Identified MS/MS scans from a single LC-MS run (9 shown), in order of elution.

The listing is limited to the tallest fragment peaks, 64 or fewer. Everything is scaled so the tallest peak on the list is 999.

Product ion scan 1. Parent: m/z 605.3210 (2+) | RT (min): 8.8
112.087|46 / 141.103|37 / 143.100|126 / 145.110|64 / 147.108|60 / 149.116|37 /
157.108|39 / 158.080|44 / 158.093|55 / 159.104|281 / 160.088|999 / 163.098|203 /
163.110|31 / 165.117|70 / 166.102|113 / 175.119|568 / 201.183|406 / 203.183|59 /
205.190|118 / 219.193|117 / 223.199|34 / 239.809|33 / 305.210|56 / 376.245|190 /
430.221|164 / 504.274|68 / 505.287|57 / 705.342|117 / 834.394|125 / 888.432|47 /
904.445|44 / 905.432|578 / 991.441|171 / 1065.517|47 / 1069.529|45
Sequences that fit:
1. [+304.2054]-AEVASGSER: 0.90
Modified residues: an iTRAQ 8-plex tag on the N-terminus; Mass error: -2.4 ppm; Bonds covered: 3 of 8; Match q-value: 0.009; Protein's organism: Acanthochromis polyacanthus
Fragment matches:
* 175.119 = y_1+
* 705.342 = y_7+
* 834.394 = y_8+
* 376.245 = b_1+
* 505.287 = b_2+
* 157.108 = y_1-H2O+
* 158.093 = y_1-NH3+
* 112.087 = immonium R-NH3
* 305.210 = cleaved tag

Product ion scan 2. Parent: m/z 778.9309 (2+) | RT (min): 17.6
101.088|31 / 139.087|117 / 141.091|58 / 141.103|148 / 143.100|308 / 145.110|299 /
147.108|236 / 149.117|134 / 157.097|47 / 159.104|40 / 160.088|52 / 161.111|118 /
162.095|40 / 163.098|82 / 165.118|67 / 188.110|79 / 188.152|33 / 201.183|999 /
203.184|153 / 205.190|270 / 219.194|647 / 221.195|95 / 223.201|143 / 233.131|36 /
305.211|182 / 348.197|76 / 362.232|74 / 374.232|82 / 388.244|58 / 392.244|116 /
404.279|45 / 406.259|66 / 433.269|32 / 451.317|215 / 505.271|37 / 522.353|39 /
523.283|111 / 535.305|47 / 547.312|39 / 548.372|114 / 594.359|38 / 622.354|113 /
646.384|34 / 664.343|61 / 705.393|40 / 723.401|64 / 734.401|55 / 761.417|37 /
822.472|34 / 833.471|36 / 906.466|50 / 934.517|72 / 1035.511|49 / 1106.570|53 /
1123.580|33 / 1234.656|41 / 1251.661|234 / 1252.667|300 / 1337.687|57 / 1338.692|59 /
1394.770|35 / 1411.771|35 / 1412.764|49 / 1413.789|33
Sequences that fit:
1. [+304.2054]-TEELEEAK[+304.2054]: 0.90
Modified residues: an iTRAQ 8-plex tag on the N-terminus and an iTRAQ 8-plex tag on K8; Mass error: -5.3 ppm; Bonds covered: 6 of 7; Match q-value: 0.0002
Fragment matches:
* 451.317 = y_1+
* 522.353 = y_2+
* 406.259 = b_1+
* 535.305 = b_2+
* 664.343 = b_3+
* 906.466 = b_5+
* 1035.511 = b_6+
* 305.211 = cleaved tag

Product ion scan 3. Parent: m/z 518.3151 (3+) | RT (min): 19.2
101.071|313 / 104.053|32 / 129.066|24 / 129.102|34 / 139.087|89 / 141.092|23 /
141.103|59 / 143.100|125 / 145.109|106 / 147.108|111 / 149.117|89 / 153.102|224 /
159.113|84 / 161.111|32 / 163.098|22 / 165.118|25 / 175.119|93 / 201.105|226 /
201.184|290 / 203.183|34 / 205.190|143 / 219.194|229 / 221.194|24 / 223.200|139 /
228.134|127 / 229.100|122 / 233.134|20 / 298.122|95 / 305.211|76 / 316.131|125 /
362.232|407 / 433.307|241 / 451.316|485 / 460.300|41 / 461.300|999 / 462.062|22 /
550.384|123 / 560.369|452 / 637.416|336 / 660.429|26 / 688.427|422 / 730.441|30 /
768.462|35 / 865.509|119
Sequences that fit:
1. [+304.2054]-GVVQPMSVK[+304.2054]: 0.99
Modified residues: an iTRAQ 8-plex tag on the N-terminus and an iTRAQ 8-plex tag on K9; Mass error: -2.1 ppm; Bonds covered: 8 of 8; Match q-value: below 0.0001
Fragment matches:
* 451.316 = y_1+
* 550.384 = y_2+
* 637.416 = y_3+
* 768.462 = y_4+
* 865.509 = y_5+
* 362.232 = b_1+
* 461.300 = b_2+
* 560.369 = b_3+
* 688.427 = b_4+
* 433.307 = a_2+
* 660.429 = a_4+
* 201.105 = internal PM-CO
* 228.134 = internal VQ
* 229.100 = internal PM
* 298.122 = internal PMS-H2O
* 316.131 = internal PMS
* 101.071 = immonium Q
* 104.053 = immonium M
* 305.211 = cleaved tag

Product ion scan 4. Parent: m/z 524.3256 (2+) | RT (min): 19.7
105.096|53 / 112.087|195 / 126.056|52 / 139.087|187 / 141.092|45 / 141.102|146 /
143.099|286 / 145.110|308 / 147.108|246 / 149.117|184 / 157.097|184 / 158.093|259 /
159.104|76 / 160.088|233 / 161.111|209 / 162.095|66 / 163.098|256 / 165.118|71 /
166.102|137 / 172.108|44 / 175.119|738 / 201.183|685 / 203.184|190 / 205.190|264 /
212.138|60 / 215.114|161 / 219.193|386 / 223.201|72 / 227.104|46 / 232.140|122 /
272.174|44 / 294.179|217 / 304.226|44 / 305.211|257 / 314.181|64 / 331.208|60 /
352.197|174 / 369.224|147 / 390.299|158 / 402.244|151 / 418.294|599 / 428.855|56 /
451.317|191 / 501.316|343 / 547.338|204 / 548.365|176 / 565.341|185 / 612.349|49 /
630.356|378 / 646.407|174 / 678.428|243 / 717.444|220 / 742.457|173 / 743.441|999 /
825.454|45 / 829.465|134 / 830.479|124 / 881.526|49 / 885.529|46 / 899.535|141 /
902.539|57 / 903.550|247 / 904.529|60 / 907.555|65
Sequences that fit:
1. [+304.2054]-LEVAVGR: 0.99
Modified residues: an iTRAQ 8-plex tag on the N-terminus; Mass error: -2.3 ppm; Bonds covered: 6 of 6; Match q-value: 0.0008; Protein's organism: Acanthochromis polyacanthus
Fragment matches:
* 175.119 = y_1+
* 232.140 = y_2+
* 331.208 = y_3+
* 402.244 = y_4+
* 501.316 = y_5+
* 630.356 = y_6+
* 418.294 = b_1+
* 547.338 = b_2+
* 646.407 = b_3+
* 717.444 = b_4+
* 158.093 = y_1-NH3+
* 215.114 = y_2-NH3+
* 314.181 = y_3-NH3+
* 612.349 = y_6-H2O+
* 390.299 = a_1+
* 112.087 = immonium R-NH3
* 305.211 = cleaved tag

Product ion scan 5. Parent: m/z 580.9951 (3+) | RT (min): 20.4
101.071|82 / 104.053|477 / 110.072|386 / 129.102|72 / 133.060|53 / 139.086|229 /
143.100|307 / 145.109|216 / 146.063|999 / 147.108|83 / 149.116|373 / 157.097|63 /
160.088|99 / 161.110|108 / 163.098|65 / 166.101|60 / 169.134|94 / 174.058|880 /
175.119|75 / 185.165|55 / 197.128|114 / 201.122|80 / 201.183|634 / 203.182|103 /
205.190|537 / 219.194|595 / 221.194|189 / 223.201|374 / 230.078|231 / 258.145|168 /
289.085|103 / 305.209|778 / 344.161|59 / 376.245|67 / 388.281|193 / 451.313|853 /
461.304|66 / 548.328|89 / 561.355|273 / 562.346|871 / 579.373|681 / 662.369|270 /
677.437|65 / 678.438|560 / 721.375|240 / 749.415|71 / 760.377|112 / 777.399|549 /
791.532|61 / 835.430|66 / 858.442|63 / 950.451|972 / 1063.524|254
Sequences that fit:
1. [+42.0106]-MDK[+304.2054]NDLVQK[+304.2054]: 0.99
Modified residues: acetylation on the N-terminus, an iTRAQ 8-plex tag on K3 and an iTRAQ 8-plex tag on K9; Mass error: -3.8 ppm; Bonds covered: 8 of 8; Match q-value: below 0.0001; Protein's organism: Acanthochromis polyacanthus
Fragment matches:
* 451.313 = y_1+
* 579.373 = y_2+
* 678.438 = y_3+
* 791.532 = y_4+
* 174.058 = b_1+
* 289.085 = b_2+
* 721.375 = b_3+
* 835.430 = b_4+
* 950.451 = b_5+
* 1063.524 = b_6+
* 562.346 = y_2-NH3+
* 146.063 = a_1+
* 230.078 = internal ND
* 548.328 = internal DK[+304.2054]
* 662.369 = internal DK[+304.2054]N
* 777.399 = internal DK[+304.2054]ND
* 101.071 = immonium Q
* 104.053 = immonium M
* 305.209 = cleaved tag

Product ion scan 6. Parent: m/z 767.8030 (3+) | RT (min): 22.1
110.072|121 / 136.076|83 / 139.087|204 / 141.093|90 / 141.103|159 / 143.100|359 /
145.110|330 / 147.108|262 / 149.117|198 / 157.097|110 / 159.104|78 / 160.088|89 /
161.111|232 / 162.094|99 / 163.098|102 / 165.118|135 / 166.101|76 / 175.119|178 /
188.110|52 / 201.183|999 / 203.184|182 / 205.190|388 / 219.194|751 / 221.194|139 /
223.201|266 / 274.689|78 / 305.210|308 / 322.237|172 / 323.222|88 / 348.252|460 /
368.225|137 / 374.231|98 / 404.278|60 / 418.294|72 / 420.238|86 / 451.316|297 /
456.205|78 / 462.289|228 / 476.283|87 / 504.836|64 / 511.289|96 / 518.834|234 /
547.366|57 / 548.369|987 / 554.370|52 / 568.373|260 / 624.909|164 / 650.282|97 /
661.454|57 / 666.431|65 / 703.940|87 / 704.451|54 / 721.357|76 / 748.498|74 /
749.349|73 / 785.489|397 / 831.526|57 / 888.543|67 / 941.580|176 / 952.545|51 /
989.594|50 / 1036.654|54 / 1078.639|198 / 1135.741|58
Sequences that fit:
1. [+304.2054]-GK[+304.2054]EIVLTGM[+15.9949]SLPK[+304.2054]: 0.99
Modified residues: an iTRAQ 8-plex tag on the N-terminus, an iTRAQ 8-plex tag on K2, oxidation on M9 and an iTRAQ 8-plex tag on K13; Mass error: -1.5 ppm; Bonds covered: 10 of 12; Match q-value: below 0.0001; Protein's organism: Acanthochromis polyacanthus
Fragment matches:
* 451.316 = y_1+
* 548.369 = y_2+
* 274.689 = y_2++
* 661.454 = y_3+
* 748.498 = y_4+
* 952.545 = y_6+
* 462.289 = b_3++
* 1036.654 = b_4+
* 518.834 = b_4++
* 1135.741 = b_5+
* 568.373 = b_5++
* 624.909 = b_6++
* 703.940 = b_8++
* 831.526 = y_5-CH4SO+
* 888.543 = y_6-CH4SO+
* 989.594 = y_7-CH4SO+
* 666.431 = b_7-H2O++
* 305.210 = cleaved tag

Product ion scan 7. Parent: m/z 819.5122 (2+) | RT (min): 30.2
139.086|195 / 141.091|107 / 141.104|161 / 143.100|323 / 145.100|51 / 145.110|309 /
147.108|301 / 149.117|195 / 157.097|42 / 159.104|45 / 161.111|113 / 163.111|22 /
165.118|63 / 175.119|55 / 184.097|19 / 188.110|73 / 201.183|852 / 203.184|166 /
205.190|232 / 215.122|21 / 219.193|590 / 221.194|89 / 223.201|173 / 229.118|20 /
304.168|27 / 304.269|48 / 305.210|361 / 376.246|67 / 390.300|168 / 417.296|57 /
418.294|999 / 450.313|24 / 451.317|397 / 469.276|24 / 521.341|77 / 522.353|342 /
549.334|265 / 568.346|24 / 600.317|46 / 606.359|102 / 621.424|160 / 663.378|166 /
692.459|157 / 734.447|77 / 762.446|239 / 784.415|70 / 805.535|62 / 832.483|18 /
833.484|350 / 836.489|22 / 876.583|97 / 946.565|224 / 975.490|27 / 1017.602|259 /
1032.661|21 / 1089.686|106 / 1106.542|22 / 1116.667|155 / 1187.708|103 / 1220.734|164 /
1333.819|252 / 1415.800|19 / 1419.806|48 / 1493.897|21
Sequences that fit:
1. [+304.2054]-IMGGVALAVAK[+304.2054]: 0.99
Modified residues: an iTRAQ 8-plex tag on the N-terminus and an iTRAQ 8-plex tag on K11; Mass error: -3.7 ppm; Bonds covered: 10 of 10; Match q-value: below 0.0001; Protein's organism: Acanthochromis polyacanthus
Fragment matches:
* 451.317 = y_1+
* 522.353 = y_2+
* 621.424 = y_3+
* 692.459 = y_4+
* 805.535 = y_5+
* 876.583 = y_6+
* 1032.661 = y_8+
* 1089.686 = y_9+
* 1220.734 = y_10+
* 418.294 = b_1+
* 549.334 = b_2+
* 606.359 = b_3+
* 663.378 = b_4+
* 762.446 = b_5+
* 833.484 = b_6+
* 946.565 = b_7+
* 1017.602 = b_8+
* 1116.667 = b_9+
* 1187.708 = b_10+
* 390.300 = a_1+
* 521.341 = a_2+
* 734.447 = a_5+
* 157.097 = internal GV
* 305.210 = cleaved tag

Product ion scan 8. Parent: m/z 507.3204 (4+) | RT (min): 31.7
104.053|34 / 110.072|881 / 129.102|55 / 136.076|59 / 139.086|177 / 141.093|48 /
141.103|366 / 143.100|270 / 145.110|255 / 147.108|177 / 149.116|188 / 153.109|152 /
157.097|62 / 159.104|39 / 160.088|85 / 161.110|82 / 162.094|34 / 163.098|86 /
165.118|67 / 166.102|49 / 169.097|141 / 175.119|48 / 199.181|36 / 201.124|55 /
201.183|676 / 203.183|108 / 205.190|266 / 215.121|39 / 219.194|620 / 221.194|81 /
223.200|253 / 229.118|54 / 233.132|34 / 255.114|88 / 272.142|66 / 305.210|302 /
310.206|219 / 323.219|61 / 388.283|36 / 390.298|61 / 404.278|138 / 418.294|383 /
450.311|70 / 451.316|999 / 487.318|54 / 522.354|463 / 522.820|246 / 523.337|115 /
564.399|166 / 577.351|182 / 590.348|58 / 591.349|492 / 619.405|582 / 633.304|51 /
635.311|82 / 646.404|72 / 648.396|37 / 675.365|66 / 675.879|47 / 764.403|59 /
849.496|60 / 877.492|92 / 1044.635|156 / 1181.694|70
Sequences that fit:
1. [+304.2054]-ILDRIEHILPAK[+304.2054]: 0.99
Modified residues: an iTRAQ 8-plex tag on the N-terminus and an iTRAQ 8-plex tag on K12; Mass error: -1.7 ppm; Bonds covered: 7 of 11; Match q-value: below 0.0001; Protein's organism: Acanthochromis polyacanthus
Fragment matches:
* 451.316 = y_1+
* 522.354 = y_2+
* 619.405 = y_3+
* 310.206 = y_3++
* 418.294 = b_1+
* 646.404 = b_3+
* 1044.635 = b_6+
* 522.820 = b_6++
* 1181.694 = b_7+
* 591.349 = b_7++
* 390.298 = a_1+
* 141.103 = internal PA-CO
* 169.097 = internal PA
* 201.124 = internal LD-CO
* 229.118 = internal LD
* 110.072 = immonium H
* 305.210 = cleaved tag

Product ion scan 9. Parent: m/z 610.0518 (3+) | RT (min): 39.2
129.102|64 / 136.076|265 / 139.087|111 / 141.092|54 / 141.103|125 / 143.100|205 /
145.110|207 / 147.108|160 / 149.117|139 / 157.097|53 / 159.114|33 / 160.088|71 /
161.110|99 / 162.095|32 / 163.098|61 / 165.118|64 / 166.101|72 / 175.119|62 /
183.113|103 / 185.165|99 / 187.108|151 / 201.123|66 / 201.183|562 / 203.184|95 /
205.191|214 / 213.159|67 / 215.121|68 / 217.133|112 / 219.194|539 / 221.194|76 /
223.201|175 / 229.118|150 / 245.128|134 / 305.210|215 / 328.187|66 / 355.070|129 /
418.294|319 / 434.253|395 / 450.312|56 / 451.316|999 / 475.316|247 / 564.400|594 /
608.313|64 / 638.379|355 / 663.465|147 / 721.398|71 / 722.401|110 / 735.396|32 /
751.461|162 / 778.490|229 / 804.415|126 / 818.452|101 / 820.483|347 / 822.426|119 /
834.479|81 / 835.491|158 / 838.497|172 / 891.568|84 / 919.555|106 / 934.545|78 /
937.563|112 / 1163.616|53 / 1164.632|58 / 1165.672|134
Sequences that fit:
1. [+304.2054]-LGYISVIDVLK[+304.2054]: 0.99
Modified residues: an iTRAQ 8-plex tag on the N-terminus and an iTRAQ 8-plex tag on K11; Mass error: +0.3 ppm; Bonds covered: 10 of 10; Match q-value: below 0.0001; Protein's organism: Acanthochromis polyacanthus
Fragment matches:
* 451.316 = y_1+
* 564.400 = y_2+
* 663.465 = y_3+
* 778.490 = y_4+
* 418.294 = b_1+
* 475.316 = b_2+
* 638.379 = b_3+
* 751.461 = b_4+
* 838.497 = b_5+
* 937.563 = b_6+
* 1165.672 = b_8+
* 820.483 = b_5-H2O+
* 919.555 = b_6-H2O+
* 159.114 = internal SV-CO
* 183.113 = internal IS-H2O
* 185.165 = internal VI-CO
* 187.108 = internal SV
* 201.123 = internal IS
* 213.159 = internal VI
* 229.118 = internal ID
* 328.187 = internal VID
* 136.076 = immonium Y
* 305.210 = cleaved tag

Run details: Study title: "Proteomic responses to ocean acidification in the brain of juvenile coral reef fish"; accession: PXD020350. Biological source: Acanthochromis polyacanthus. Conditions of this sample: material: whole brain; time: juvenile, 5 weeks old; extract: protein, tryptic peptides, SCX fractionated; mixed channels: control and elevated CO2 (short-term, long-term, inter-generational) for sensitive and tolerant parental phenotypes. Proteins were cut into peptides with trypsin. The measurements were made on Q Exactive HF.